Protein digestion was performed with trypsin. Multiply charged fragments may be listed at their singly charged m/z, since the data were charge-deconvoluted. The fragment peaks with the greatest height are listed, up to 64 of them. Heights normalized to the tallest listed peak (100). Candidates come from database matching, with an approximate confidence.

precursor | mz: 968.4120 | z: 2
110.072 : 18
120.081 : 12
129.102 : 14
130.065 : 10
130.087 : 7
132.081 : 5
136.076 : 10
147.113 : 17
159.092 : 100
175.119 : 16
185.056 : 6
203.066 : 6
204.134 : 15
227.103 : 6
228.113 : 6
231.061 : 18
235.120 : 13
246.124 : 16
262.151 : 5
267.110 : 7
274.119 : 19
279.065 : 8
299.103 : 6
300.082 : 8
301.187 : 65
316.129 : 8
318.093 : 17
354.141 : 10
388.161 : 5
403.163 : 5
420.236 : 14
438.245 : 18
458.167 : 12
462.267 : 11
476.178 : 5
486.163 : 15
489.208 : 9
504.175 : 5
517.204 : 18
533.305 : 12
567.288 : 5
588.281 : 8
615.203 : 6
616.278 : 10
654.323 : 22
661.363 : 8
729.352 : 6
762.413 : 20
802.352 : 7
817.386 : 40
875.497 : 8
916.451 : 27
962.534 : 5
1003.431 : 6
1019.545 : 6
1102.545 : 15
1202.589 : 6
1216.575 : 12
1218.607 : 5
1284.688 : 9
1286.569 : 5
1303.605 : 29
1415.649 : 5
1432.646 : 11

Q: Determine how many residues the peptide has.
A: 16 residues long.

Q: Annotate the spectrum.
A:
m/z 159.092: imm W
m/z 301.187: y3+
m/z 817.386: y7+
m/z 1303.605: y11+
m/z 916.451: y8+
m/z 654.323: y6+
m/z 274.119: int. SW
m/z 110.072: imm H
m/z 517.204: int. WESN
m/z 231.061: b2+
m/z 438.245: y4+
m/z 318.093: b3+
m/z 147.113: y1+
m/z 246.124: int. SW-CO
m/z 486.163: b4-H2O+
m/z 204.134: y2+
m/z 420.236: y4-H2O+
m/z 129.102: y1-H2O+
m/z 235.120: int. HP
m/z 1216.575: y10+
m/z 1432.646: y12+
m/z 136.076: imm Y
m/z 354.141: int. SEH
m/z 316.129: int. WE
m/z 300.082: b3-H2O+
m/z 130.087: y1-NH3+
m/z 267.110: int. EH
m/z 203.066: a2+
m/z 615.203: b5-H2O+
m/z 403.163: int. SWE
m/z 476.178: a4+
m/z 388.161: int. SNW
m/z 504.175: b4+
m/z 567.288: y5+
m/z 1286.569: y11-NH3+

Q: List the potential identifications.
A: DDSWESNWVYSEHPGK, probability 0.99